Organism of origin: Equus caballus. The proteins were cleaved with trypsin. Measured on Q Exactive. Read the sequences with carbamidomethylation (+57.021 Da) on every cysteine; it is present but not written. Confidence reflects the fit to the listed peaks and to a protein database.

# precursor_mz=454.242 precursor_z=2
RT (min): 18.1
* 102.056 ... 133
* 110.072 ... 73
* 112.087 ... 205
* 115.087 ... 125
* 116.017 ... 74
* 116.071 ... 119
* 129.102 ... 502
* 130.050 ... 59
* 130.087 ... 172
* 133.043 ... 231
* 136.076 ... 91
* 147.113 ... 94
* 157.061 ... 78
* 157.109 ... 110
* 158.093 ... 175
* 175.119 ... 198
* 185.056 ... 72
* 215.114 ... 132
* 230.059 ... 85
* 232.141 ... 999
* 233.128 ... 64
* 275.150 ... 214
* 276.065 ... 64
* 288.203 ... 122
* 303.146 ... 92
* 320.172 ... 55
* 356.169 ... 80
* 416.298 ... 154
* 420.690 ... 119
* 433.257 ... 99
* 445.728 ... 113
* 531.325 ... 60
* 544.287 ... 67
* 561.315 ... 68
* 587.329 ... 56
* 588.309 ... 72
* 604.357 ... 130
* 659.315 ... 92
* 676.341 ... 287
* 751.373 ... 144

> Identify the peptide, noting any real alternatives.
{"RYLQDGR": "99%"}

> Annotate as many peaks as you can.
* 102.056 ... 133 [n/a]
* 110.072 ... 73 [n/a]
* 112.087 ... 205 [imm. R-NH3]
* 115.087 ... 125 [n/a]
* 116.017 ... 74 [n/a]
* 116.071 ... 119 [n/a]
* 129.102 ... 502 [n/a]
* 130.050 ... 59 [n/a]
* 130.087 ... 172 [n/a]
* 133.043 ... 231 [n/a]
* 136.076 ... 91 [imm. Y]
* 147.113 ... 94 [n/a]
* 157.061 ... 78 [n/a]
* 157.109 ... 110 [y1-H2O]
* 158.093 ... 175 [y1-NH3]
* 175.119 ... 198 [y1]
* 185.056 ... 72 [n/a]
* 215.114 ... 132 [y2-NH3]
* 230.059 ... 85 [n/a]
* 232.141 ... 999 [y2]
* 233.128 ... 64 [n/a]
* 275.150 ... 214 [n/a]
* 276.065 ... 64 [n/a]
* 288.203 ... 122 [n/a]
* 303.146 ... 92 [b2-NH3]
* 320.172 ... 55 [b2]
* 356.169 ... 80 [n/a]
* 416.298 ... 154 [n/a]
* 420.690 ... 119 [n/a]
* 433.257 ... 99 [b3]
* 445.728 ... 113 [prec-NH3 2+]
* 531.325 ... 60 [n/a]
* 544.287 ... 67 [b4-NH3]
* 561.315 ... 68 [b4]
* 587.329 ... 56 [n/a]
* 588.309 ... 72 [y5]
* 604.357 ... 130 [n/a]
* 659.315 ... 92 [b5-NH3]
* 676.341 ... 287 [b5]
* 751.373 ... 144 [y6]

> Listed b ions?
b2, b3, b4 and b5.

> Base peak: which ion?
The peak at m/z 232.141 belongs to y2, i.e. the last 2 residues (GR), charge 1+.